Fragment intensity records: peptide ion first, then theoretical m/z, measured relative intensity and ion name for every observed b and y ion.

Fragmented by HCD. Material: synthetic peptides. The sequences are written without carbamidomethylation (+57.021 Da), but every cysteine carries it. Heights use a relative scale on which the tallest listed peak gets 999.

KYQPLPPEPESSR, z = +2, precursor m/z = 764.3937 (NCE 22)
292.166;61 "b2+"
420.224;490 "b3+"
449.717;121 "y8++"
554.785;76 "y10++"
575.278;158 "y5+"
618.815;209 "y11++"
630.361;540 "b5+"
700.346;128 "y12++"
801.374;85 "y7+"
898.427;999 "y8+"
953.509;113 "b8+"
1108.563;999 "y10+"
1179.604;68 "b10+"
1236.622;96 "y11+"
1399.685;77 "y12+"

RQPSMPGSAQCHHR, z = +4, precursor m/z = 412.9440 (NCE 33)
175.119;411 "y1+"
235.130;113 "b4++"
285.167;475 "b2+"
312.178;308 "y2+"
350.495;329 "y9+++"
369.167;28 "y5++"
404.685;111 "y6++"
448.201;225 "y7++"
449.237;227 "y3+"
469.252;999 "b4+"
476.712;634 "y8++"
525.238;831 "y9++"
600.292;293 "b5+"
609.267;274 "y4+"
737.326;211 "y5+"
808.363;140 "y6+"
895.395;112 "y7+"
952.417;263 "y8+"

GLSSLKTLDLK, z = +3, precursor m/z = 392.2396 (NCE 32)
147.113;840 "y1+"
171.113;222 "b2+"
258.145;47 "b3+"
260.197;999 "y2+"
359.229;39 "y6++"
375.224;134 "y3+"
458.261;183 "b5+"
459.287;83 "y8++"
488.308;91 "y4+"
502.803;167 "y9++"
589.356;407 "y5+"
717.451;253 "y6+"
830.535;55 "y7+"

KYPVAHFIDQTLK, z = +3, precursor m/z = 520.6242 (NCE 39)
147.113;867 "y1+"
260.197;511 "y2+"
292.166;249 "b2+"
348.695;119 "b6++"
361.245;315 "y3+"
422.229;86 "b7++"
489.303;281 "y4+"
501.274;567 "y8++"
536.793;176 "y9++"
559.324;205 "b5+"
586.327;202 "y10++"
604.330;535 "y5+"
634.854;322 "y11++"
696.383;100 "b6+"
717.414;510 "y6+"
864.483;999 "y7+"
1001.541;362 "y8+"
1072.579;412 "y9+"
1171.647;57 "y10+"

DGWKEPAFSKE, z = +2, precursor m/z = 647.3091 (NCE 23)
148.060;66 "y1+"
173.056;13 "b2+"
276.155;214 "y2+"
359.135;192 "b3+"
363.187;281 "y3+"
466.219;25 "b8++"
468.245;117 "y8++"
487.230;72 "b4+"
509.735;26 "b9++"
510.256;75 "y4+"
561.285;170 "y9++"
573.783;145 "b10++"
581.293;51 "y5+"
589.796;999 "y10++"
616.273;354 "b5+"
678.346;528 "y6+"
784.362;123 "b7+"
807.388;274 "y7+"
931.431;346 "b8+"
935.483;241 "y8+"
1018.463;364 "b9+"
1146.558;24 "b10+"

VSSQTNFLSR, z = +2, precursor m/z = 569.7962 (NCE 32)
175.119;141 "y1+"
187.108;313 "b2+"
262.151;257 "y2+"
274.140;12 "b3+"
375.235;249 "y3+"
402.198;26 "b4+"
433.230;48 "y7++"
476.746;31 "y8++"
503.246;36 "b5+"
520.262;22 "y9++"
522.303;240 "y4+"
636.346;470 "y5+"
737.394;999 "y6+"
865.453;264 "y7+"
952.485;832 "y8+"
1039.517;630 "y9+"

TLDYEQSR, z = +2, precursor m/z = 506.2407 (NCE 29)
175.119;17 "y1+"
215.139;203 "b2+"
262.151;21 "y2+"
330.166;94 "b3+"
341.661;8 "y5++"
390.210;64 "y3+"
399.175;2 "y6++"
455.717;15 "y7++"
493.229;3 "b4+"
519.252;110 "y4+"
622.272;1 "b5+"
682.315;264 "y5+"
797.342;999 "y6+"
910.427;36 "y7+"

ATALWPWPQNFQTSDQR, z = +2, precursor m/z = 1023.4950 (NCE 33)
173.092;58 "b2+"
175.119;54 "y1+"
244.129;259 "b3+"
303.178;740 "y2+"
357.213;438 "b4+"
418.204;32 "y3+"
505.237;55 "y4+"
543.293;330 "b5+"
562.260;9 "y9++"
606.284;112 "y5+"
610.786;365 "y10++"
640.345;95 "b6+"
703.826;68 "y11++"
734.343;72 "y6+"
752.352;98 "y12++"
845.392;139 "y13++"
881.411;82 "y7+"
995.454;118 "y8+"
1123.513;41 "y9+"
1220.565;999 "y10+"
1406.645;92 "y11+"
1503.698;904 "y12+"
1689.777;35 "y13+"

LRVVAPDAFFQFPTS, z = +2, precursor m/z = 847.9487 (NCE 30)
106.050;3 "y1+"
207.098;107 "y2+"
270.192;16 "b2+"
304.150;999 "y3+"
369.261;15 "b3+"
376.227;4 "b7++"
411.745;56 "b8++"
451.219;255 "y4+"
468.329;81 "b4+"
485.279;77 "b9++"
539.366;160 "b5+"
558.814;57 "b10++"
579.277;14 "y5+"
622.843;36 "b11++"
636.419;6 "b6+"
696.377;53 "b12++"
726.346;9 "y6+"
744.904;2 "b13++"
751.446;117 "b7+"
822.483;146 "b8+"
873.414;3 "y7+"
969.552;242 "b9+"
1116.620;119 "b10+"
1156.531;8 "y10+"
1244.679;238 "b11+"
1391.747;296 "b12+"